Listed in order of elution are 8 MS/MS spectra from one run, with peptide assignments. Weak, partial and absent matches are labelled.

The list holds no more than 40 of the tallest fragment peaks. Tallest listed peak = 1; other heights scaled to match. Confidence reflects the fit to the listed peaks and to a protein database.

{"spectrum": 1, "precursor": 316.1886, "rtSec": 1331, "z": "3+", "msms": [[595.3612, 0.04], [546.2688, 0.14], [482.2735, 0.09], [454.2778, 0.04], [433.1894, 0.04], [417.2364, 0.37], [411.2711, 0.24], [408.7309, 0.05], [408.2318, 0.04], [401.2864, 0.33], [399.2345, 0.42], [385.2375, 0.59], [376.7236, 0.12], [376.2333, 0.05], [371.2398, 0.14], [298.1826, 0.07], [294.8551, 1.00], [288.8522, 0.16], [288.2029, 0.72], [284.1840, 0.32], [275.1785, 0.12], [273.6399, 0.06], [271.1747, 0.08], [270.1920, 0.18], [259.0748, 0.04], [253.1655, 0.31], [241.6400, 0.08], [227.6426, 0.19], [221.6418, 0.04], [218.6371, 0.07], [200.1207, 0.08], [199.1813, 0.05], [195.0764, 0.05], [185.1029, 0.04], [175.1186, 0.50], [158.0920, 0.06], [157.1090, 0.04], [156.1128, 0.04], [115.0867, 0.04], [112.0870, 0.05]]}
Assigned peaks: immonium R-17 (112.0870), y1-18 (157.1090), y1-17 (158.0920), y1 (175.1186), b3^2 (200.1207), b2-17 (253.1655), b2 (270.1920), y2-17 (271.1747), b4^2 (273.6399), y2 (288.2029), prec-64^3 (294.8551), a3 (371.2398), y6-64^2 (385.2375), b3 (399.2345), y3 (401.2864), y6-18^2 (408.2318), y6^2 (417.2364), b4-64 (482.2735), b4 (546.2688)
Hits:
1. LREM[Oxidation]LIR [secure, 99%]

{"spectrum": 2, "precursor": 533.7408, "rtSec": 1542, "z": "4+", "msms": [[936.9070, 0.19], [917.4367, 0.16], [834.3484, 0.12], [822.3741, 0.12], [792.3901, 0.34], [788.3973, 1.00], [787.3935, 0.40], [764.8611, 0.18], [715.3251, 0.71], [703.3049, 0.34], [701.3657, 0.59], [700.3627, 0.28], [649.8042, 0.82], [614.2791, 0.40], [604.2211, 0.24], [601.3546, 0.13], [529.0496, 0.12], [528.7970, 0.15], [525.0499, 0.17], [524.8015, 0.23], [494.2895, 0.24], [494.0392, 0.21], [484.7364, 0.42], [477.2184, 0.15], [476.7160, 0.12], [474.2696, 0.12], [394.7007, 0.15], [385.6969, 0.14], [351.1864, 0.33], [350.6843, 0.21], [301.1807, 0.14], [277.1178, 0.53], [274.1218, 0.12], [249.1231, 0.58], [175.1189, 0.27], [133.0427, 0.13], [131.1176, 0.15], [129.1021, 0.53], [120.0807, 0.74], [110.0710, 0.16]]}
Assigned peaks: immonium H (110.0710), immonium C(cam) (133.0427), y1 (175.1189), y5^2 (301.1807), y12^3 (477.2184), y8^2 (484.7364), y5 (601.3546), y11^2 (649.8042), b7 (703.3049), y12^2 (715.3251), y13^2 (764.8611), y14^2 (822.3741), b8 (834.3484), y17^2 (936.9070)
Hits:
1. KMGGDDVMAC[Carbamidomethyl]VHDDNGRVR [secure, 99%]

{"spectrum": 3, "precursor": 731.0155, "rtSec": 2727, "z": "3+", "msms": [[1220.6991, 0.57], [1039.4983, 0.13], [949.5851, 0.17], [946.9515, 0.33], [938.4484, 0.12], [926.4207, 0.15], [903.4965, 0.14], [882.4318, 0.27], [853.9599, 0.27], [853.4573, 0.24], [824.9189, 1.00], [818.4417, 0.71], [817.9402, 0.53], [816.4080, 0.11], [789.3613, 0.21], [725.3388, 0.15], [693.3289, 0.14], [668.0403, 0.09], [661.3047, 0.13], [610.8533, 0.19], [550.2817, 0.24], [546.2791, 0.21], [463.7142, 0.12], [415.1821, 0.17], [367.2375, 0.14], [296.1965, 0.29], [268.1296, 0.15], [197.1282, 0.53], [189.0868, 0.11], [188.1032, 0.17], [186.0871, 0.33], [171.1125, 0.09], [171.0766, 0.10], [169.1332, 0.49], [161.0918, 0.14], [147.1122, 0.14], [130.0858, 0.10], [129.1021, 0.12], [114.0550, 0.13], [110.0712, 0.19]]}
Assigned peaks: immonium H (110.0712), b1 (114.0550), b2 (171.0766), y7^2 (463.7142), y4 (546.2791), y5 (661.3047), b12-17^2 (693.3289), prec-17^3 (725.3388), y6 (789.3613), y13-17^2 (816.4080), y13^2 (824.9189), y14^2 (882.4318), y7 (926.4207), y15-17^2 (938.4484), y15^2 (946.9515), y8 (1039.4983)
Hits:
1. [Acetyl]-AGQEDPVQREIHQDWANR [secure, 99%]

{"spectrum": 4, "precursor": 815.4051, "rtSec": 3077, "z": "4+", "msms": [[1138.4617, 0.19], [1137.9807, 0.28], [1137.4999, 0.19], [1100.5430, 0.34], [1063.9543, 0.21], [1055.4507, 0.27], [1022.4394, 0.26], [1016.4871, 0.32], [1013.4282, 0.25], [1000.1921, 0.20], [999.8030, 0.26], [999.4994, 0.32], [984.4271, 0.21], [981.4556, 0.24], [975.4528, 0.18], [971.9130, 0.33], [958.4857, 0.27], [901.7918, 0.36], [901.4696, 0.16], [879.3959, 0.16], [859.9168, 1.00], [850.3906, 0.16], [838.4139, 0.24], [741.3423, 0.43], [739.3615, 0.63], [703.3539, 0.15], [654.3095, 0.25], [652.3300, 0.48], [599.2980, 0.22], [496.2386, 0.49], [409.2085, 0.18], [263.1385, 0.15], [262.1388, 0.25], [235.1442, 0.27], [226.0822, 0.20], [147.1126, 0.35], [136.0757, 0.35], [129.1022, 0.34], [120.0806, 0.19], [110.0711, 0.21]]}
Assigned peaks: immonium F (120.0806), y1-18 (129.1022), immonium Y (136.0757), y1 (147.1126), a2 (235.1442), b2 (263.1385), b11^2 (599.2980), y7 (703.3539), y17^2 (859.9168), y29^3 (999.4994), y10 (1016.4871), b10 (1100.5430)
Hits:
1. YVESPRVPGDPVMIPFGEGSKPSEPSATEAK [uncertain, 60%]

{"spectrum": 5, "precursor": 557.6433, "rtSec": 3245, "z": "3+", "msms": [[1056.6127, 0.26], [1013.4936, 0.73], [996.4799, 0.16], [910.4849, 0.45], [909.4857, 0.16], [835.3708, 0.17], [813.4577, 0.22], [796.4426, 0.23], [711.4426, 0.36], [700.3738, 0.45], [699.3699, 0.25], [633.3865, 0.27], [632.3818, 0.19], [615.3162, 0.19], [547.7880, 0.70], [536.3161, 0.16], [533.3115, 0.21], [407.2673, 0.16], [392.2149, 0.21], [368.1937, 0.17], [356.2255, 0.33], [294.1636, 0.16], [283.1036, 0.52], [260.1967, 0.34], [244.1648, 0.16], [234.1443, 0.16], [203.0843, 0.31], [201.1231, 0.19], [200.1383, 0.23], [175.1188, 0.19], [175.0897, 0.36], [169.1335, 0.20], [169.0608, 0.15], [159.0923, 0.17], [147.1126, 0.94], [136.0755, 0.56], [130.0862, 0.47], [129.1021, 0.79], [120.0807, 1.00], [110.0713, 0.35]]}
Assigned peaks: immonium F (120.0807), y1-18 (129.1021), y1-17 (130.0862), y1 (147.1126), b2 (201.1231), y2 (244.1648), y6^2 (356.2255), b6 (615.3162), y12^2 (700.3738), y6 (711.4426), y9 (1056.6127)
Hits:
1. LSAM[Oxidation]PVPFTPELKPK [probable, 90%]

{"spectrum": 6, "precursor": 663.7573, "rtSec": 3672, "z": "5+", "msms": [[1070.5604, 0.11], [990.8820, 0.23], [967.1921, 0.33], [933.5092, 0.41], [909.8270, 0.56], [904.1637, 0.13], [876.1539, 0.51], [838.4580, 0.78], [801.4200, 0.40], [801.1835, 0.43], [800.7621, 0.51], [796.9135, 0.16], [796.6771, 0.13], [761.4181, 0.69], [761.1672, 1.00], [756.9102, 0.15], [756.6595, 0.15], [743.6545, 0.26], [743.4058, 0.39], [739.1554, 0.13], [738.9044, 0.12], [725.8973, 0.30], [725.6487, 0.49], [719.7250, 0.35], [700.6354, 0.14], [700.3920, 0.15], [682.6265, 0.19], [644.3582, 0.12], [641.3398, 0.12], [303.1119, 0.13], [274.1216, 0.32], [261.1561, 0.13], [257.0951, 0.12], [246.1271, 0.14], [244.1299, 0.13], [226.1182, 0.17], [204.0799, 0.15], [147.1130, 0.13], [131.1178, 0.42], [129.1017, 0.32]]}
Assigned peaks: y1-18 (129.1017), y1 (147.1130), y2-17 (244.1299), a2 (246.1271), y2 (261.1561), b2 (274.1216), internal-C[Carbamidomethyl]AA (303.1119), y17^3 (644.3582), y19^3 (719.7250), y21^3 (800.7621), y22^3 (838.4580), y23^3 (876.1539), y24^3 (909.8270), y25^3 (933.5092), y26^3 (967.1921), y27^3 (990.8820), y19-17^2 (1070.5604)
Hits:
1. LC[Carbamidomethyl]AATATILDKPEDRVSVTIRPGMTLLMNK [probable, 90%]

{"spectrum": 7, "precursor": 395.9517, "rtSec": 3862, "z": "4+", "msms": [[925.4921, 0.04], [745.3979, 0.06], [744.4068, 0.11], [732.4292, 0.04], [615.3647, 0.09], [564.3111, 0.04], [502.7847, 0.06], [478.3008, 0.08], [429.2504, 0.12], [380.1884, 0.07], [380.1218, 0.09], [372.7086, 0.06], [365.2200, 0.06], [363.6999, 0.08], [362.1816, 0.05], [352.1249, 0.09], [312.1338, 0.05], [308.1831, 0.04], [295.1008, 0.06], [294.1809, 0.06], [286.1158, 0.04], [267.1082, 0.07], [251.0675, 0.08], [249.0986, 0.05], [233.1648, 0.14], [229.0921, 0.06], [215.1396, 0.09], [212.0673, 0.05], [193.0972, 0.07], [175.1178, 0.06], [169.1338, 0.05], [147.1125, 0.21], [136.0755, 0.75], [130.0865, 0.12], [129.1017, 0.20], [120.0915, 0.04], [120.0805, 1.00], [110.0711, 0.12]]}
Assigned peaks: immonium H (110.0711), immonium F (120.0805), y1-18 (129.1017), y1-17 (130.0865), immonium Y (136.0755), y1 (147.1125), b2-17 (212.0673), b2 (229.0921), internal-EH-18 (249.0986), internal-EH (267.1082), b3 (286.1158), y2 (294.1809), y5^2 (308.1831), y6-18^2 (363.6999), y3 (365.2200), y6^2 (372.7086), y7^2 (429.2504), y4 (478.3008), y8^2 (502.7847), y5 (615.3647), y6 (744.4068)
Hits:
1. NNGAGYFLEHLAFK [secure, 99%]

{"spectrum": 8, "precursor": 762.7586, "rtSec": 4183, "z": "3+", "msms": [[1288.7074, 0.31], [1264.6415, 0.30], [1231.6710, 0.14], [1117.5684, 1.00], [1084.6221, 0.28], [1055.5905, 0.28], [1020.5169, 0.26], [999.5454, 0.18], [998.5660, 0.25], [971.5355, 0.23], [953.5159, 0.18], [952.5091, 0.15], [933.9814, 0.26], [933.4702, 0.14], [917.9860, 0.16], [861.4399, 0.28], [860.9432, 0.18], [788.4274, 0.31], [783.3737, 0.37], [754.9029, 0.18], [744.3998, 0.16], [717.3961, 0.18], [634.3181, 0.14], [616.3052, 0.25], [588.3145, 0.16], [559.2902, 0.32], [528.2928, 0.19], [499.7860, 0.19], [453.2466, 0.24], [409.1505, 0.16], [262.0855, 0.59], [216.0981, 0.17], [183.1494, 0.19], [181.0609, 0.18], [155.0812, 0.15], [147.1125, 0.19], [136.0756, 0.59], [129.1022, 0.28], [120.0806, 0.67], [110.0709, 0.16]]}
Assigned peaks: immonium F (120.0806), y1-18 (129.1022), y1 (147.1125), y9^2 (499.7860), y10^2 (528.2928), y6 (717.3961), y7 (788.4274), b9-18 (953.5159), b9 (971.5355), y9 (998.5660), y10 (1055.5905), b10 (1084.6221), b11 (1231.6710), b12 (1288.7074)
Hits:
1. EAGFLRPVTIFGPIADVAREK [probable, 90%]

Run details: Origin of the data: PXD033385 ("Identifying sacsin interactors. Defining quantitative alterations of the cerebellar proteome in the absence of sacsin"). Species listed for the study: Homo sapiens and Mus musculus. Conditions of this sample: strain: C57BL/6; material: cerebellum; genotype: wild type; extract: whole tissue lysate (8 M urea); method: Orbitrap Exploris 480. Enzyme used for proteolysis: trypsin. These are HCD spectra.